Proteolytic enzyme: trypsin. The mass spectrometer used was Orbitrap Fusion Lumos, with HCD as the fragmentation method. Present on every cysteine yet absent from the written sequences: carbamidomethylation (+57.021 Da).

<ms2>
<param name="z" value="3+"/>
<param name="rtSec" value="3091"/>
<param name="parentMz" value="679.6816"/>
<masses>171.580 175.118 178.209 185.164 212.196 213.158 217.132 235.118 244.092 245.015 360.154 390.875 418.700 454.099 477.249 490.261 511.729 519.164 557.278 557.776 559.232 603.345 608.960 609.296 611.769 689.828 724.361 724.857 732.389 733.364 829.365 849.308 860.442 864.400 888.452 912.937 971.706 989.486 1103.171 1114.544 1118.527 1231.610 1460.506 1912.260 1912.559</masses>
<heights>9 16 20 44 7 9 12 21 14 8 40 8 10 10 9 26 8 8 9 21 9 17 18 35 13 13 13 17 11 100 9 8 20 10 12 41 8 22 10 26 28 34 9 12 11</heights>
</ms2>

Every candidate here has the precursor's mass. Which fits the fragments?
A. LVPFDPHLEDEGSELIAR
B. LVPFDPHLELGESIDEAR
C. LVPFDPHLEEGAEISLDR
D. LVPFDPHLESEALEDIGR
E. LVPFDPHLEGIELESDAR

Pick C, LVPFDPHLEEGAEISLDR. b and y ion matches: 8 for A, 8 for B, 11 for C, 8 for D and 8 for E.

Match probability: 99%
Explained peaks: y1 +R at 175.12 | y4 +SLD at 490.26 | y5 +I at 603.35 | y6 +E at 732.39 | y8 +GA at 860.44 | y9 +E at 989.49 | y10 +E at 1118.53 | y11 +L at 1231.61 | y13^2+ +PH at 733.36 | y16^2+ +PFD at 912.94 | y16^3+ at 608.96 | b2 +LV at 213.16 | y13-H2O^2+ at 724.36 | y13-NH3^2+ at 724.86 | a2 at 185.16 | int PH at 235.12 | int PFD at 360.15 | y16^3+ iso1 at 609.30